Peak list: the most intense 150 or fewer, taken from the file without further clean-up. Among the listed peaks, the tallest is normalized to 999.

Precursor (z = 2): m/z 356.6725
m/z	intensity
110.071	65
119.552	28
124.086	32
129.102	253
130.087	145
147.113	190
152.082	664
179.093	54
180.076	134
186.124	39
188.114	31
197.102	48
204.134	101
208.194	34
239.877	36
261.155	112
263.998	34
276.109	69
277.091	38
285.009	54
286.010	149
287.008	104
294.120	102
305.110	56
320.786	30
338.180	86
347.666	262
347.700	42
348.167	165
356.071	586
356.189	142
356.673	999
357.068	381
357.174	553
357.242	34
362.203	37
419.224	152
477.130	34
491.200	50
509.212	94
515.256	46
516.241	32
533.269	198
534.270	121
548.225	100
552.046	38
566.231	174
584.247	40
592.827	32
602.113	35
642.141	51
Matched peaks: 147.113 y1 | 204.134 y2 | 261.155 y3 | 362.203 y4 | 419.224 y5 | 533.269 y6 | 180.076 b1 | 294.120 b2 | 509.212 b5 | 566.231 b6 | 129.102 y1-H2O | 130.087 y1-NH3 | 186.124 y2-H2O | 515.256 y6-H2O | 516.241 y6-NH3 | 276.109 b2-H2O | 277.091 b2-NH3 | 491.200 b5-H2O | 548.225 b6-H2O | 152.082 a1 | 347.666 parent-H2O^2 | 356.673 parent^2 | 110.071 immonium H | 348.167 parent-H2O^2 M+1 | 357.174 parent^2 M+1 | 534.270 y6 M+1
Suggested sequence: [+42.0106]-HNGTGGK
Confidence: confident
Lower-ranked matches: n/a
Modified residues: acetylation on the N-terminus
Calculated mass: 711.3300 Da
Neutral mass: 711.330 Da
Order taken from the database: none

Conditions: The biological source of the sample is Homo sapiens. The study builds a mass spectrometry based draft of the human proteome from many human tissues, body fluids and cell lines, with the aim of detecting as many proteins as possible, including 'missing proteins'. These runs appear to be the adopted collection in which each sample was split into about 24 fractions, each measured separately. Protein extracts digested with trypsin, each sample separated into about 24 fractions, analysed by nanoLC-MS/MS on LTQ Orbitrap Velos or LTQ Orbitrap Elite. Peptide fragmentation: HCD.